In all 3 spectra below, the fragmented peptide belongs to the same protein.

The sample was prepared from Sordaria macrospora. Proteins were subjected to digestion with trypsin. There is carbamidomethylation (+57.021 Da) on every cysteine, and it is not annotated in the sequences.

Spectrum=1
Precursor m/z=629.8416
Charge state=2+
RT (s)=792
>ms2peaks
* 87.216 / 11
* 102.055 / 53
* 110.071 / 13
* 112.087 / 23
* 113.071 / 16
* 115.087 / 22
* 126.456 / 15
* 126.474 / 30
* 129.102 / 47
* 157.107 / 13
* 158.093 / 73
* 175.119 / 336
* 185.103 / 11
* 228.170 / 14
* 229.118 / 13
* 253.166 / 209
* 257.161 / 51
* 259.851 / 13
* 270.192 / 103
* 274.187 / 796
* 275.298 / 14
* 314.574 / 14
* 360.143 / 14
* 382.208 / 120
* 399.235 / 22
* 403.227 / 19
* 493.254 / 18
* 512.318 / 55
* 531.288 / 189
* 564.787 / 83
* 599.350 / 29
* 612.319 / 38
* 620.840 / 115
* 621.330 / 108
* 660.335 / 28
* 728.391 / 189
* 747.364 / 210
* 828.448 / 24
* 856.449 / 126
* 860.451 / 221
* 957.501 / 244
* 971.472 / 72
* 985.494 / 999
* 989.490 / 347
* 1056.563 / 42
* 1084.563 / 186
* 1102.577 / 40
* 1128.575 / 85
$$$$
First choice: LREISEQEVR (0.99)
Annotated peaks:
- y1, 175.12
- y2, 274.19
- y3, 403.23
- y4, 531.29
- y5, 660.34
- y6, 747.36
- y7, 860.45
- y8, 989.49
- b2, 270.19
- b3, 399.24
- b4, 512.32
- b5, 599.35
- b6, 728.39
- b7, 856.45
- b8, 985.49
- b8²⁺, 493.25
- b9, 1084.56
- y1-H2O, 157.11
- y1-NH3, 158.09
- y2-NH3, 257.16
- y8-H2O, 971.47
- y9-NH3²⁺, 564.79
- b2-NH3, 253.17
- b3-NH3, 382.21
- a8, 957.50
- a9, 1056.56
- p-H2O²⁺, 620.84
- p-NH3²⁺, 621.33
- int(EV), 229.12
- immonium E, 102.06
- immonium R-NH3, 112.09

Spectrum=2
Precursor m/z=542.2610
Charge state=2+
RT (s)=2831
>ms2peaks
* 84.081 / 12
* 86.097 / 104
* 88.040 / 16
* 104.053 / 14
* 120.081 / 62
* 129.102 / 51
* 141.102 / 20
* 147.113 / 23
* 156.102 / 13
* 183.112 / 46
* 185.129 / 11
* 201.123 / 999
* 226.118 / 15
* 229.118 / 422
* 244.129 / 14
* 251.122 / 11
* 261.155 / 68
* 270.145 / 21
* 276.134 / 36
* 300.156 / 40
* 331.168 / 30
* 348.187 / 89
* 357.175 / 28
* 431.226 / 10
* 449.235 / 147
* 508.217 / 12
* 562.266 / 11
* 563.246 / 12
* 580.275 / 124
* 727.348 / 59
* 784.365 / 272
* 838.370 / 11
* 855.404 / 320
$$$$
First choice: DLAGFMTSNK (0.99)
Annotated peaks:
- y1, 147.11
- y2, 261.16
- y3, 348.19
- y4, 449.24
- y5, 580.28
- y6, 727.35
- y7, 784.37
- y8, 855.40
- b2, 229.12
- b3, 300.16
- b4, 357.18
- y1-H2O, 129.10
- y2-NH3, 244.13
- y4-H2O, 431.23
- y5-H2O, 562.27
- y5-NH3, 563.25
- y8-NH3, 838.37
- a1, 88.04
- a2, 201.12
- int(LA), 185.13
- int(AGF), 276.13
- immonium K-NH3, 84.08
- immonium L/I, 86.10
- immonium M, 104.05
- immonium F, 120.08

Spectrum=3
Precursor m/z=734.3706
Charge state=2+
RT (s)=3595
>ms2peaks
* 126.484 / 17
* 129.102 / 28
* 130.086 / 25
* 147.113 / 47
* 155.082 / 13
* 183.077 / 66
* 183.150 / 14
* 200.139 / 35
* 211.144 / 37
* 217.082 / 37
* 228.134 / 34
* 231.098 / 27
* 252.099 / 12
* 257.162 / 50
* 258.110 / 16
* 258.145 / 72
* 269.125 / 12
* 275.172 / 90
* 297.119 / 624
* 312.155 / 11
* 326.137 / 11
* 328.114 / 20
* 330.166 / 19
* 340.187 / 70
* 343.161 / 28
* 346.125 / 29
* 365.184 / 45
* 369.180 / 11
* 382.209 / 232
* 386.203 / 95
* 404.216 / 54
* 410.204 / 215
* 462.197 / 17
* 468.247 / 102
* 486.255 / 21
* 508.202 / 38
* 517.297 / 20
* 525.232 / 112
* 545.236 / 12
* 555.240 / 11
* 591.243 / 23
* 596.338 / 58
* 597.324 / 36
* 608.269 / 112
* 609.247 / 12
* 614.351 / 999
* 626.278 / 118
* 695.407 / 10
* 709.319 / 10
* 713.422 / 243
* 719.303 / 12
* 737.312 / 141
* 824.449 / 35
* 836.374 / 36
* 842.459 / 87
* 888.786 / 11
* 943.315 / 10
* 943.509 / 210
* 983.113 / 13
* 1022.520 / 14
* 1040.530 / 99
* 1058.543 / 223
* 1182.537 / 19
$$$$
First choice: [Gln->pyro-Glu]-QANLDTEVPLEQK (0.99)
Annotated peaks:
- y1, 147.11
- y2, 275.17
- y3, 404.22
- y4, 517.30
- y5, 614.35
- y6, 713.42
- y7, 842.46
- y8, 943.51
- y9, 1058.54
- b2, 183.08
- b3, 297.12
- b4, 410.20
- b5, 525.23
- b6, 626.28
- y1-H2O, 129.10
- y1-NH3, 130.09
- y2-H2O, 257.16
- y2-NH3, 258.15
- y3-H2O, 386.20
- y5-H2O, 596.34
- y5-NH3, 597.32
- y6-H2O, 695.41
- y7-H2O, 824.45
- y9-H2O, 1040.53
- b5-NH3, 508.20
- b6-H2O, 608.27
- b6-NH3, 609.25
- b7-H2O, 737.31
- b8-H2O, 836.37
- a2, 155.08
- a3, 269.13
- a4, 382.21
- int(PL-CO), 183.15
- int(NL-CO), 200.14
- int(PL), 211.14
- int(DT), 217.08
- int(NL), 228.13
- int(TE), 231.10
- int(EQ), 258.11
- int(LDT-H2O), 312.16
- int(DTE-H2O), 328.11
- int(LDT), 330.17
- int(PLE), 340.19
- int(NLD), 343.16
- int(DTE), 346.13
- int(PLEQ), 468.25

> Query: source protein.
General stress protein FMN-binding split barrel domain-containing protein (SMACR_00802, A0A8S8ZZU6).

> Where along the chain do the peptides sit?
QANLDTEVPLEQK (74-86), DLAGFMTSNK (89-98), LREISEQEVR (247-256).

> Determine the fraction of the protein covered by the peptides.
The peptides cover 33 of the 262 residues, i.e. 13%.